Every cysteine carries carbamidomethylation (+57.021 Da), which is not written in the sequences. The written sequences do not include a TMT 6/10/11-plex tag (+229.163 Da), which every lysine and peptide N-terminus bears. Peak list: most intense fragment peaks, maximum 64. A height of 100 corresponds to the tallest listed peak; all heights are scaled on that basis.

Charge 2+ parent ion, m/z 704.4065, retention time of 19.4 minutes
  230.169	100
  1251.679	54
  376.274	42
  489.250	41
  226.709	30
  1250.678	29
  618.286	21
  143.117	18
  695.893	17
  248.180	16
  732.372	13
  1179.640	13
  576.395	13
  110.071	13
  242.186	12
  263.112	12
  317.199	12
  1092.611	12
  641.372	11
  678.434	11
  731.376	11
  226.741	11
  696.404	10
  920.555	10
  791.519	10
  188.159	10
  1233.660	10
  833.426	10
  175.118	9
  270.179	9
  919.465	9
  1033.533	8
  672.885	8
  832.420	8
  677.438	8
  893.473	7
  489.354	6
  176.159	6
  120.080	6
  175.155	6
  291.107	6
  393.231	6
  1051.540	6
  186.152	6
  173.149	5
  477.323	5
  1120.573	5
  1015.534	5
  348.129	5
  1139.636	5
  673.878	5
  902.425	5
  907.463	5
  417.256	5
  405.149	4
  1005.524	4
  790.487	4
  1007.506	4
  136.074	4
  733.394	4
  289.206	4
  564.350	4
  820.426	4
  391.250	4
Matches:
  SGDELTSLK, confident
Formula: C55[13C]8H108N12[15N]2O21 | Calculated mass: 1406.8023 Da | Intensity explained: 39% | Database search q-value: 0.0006
Assigned peaks:
  230.169	100 cleaved tag
  1251.679	54 ?
  376.274	42 y1
  489.250	41 b3
  226.709	30 ?
  1250.678	29 ?
  618.286	21 b4
  143.117	18 ?
  695.893	17 precursor-NH3++
  248.180	16 ?
  732.372	13 ?
  1179.640	13 ?
  576.395	13 y3
  110.071	13 ?
  242.186	12 ?
  263.112	12 ?
  317.199	12 b1
  1092.611	12 ?
  641.372	11 ?
  678.434	11 ?
  731.376	11 b5
  226.741	11 ?
  696.404	10 precursor-NH3++ M+1
  920.555	10 ?
  791.519	10 ?
  188.159	10 ?
  1233.660	10 ?
  833.426	10 ?
  175.118	9 ?
  270.179	9 ?
  919.465	9 b7
  1033.533	8 ?
  672.885	8 ?
  832.420	8 b6
  677.438	8 y4
  893.473	7 ?
  489.354	6 y2
  176.159	6 ?
  120.080	6 ?
  175.155	6 ?
  291.107	6 ?
  393.231	6 ?
  1051.540	6 ?
  186.152	6 ?
  173.149	5 ?
  477.323	5 ?
  1120.573	5 ?
  1015.534	5 ?
  348.129	5 ?
  1139.636	5 ?
  673.878	5 ?
  902.425	5 ?
  907.463	5 ?
  417.256	5 ?
  405.149	4 ?
  1005.524	4 ?
  790.487	4 ?
  1007.506	4 ?
  136.074	4 ?
  733.394	4 ?
  289.206	4 a1
  564.350	4 ?
  820.426	4 ?
  391.250	4 ?

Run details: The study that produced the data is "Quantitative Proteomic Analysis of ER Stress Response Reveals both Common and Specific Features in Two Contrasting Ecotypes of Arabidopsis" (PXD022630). This one is from Arabidopsis thaliana. Conditions of this sample: material: whole seedlings. Protease for the digest: trypsin. Mass spectrometer: Q Exactive. Fragmentation method: HCD.